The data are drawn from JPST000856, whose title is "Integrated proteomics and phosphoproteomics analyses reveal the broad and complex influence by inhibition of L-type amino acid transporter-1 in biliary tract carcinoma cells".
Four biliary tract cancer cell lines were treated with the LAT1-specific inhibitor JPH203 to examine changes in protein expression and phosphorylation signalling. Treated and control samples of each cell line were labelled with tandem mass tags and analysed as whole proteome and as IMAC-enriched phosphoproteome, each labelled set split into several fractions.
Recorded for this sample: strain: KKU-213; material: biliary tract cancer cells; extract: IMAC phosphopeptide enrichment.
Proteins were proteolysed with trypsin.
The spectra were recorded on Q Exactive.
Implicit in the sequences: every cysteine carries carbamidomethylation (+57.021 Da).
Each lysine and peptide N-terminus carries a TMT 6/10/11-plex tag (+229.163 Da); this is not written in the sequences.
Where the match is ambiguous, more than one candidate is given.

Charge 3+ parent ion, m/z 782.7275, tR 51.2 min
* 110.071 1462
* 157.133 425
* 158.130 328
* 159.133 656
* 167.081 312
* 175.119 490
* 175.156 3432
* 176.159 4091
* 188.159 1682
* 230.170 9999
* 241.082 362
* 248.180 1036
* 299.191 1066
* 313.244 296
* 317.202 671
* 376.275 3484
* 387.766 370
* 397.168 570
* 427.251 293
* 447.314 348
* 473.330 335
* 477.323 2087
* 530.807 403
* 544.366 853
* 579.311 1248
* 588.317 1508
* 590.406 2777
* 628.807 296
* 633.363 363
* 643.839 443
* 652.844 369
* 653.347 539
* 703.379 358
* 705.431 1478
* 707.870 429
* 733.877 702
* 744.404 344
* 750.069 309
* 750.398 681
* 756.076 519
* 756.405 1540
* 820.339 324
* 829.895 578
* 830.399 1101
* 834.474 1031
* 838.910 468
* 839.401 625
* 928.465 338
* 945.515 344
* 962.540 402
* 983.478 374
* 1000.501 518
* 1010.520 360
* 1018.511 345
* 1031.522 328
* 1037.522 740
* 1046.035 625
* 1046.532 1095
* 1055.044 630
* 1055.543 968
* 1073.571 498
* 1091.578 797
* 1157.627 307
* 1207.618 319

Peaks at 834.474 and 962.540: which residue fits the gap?
The gap is 128.066, which matches glutamine (Q), residue mass 128.059.

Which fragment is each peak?
mz,ion
230.17,tag ion
376.28,y1
397.17,b1
427.25,b2-H3PO4
477.32,y2
579.31,b6-H3PO4 2+
590.41,y3
643.84,b7-H3PO4 2+
705.43,y4
707.87,b8-H3PO4 2+
744.40,internal-QKEE
750.07,precursor-H3PO4 3+
750.40,precursor-H3PO4 3+ isotope
829.90,b10-H3PO4 2+
830.40,b10-H3PO4 2+ isotope
834.47,y5
945.52,y6-NH3
962.54,y6
1073.57,y7-H2O
1091.58,y7
1157.63,b6-H3PO4

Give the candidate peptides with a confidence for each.
S[Phospho]QKEEDEQEDLTK [near certain]

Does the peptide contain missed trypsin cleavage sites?
1, located after K3.

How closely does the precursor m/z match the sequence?
The theoretical value, m/z 782.7275, yields a relative error of -0.1 ppm.

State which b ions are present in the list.
b1.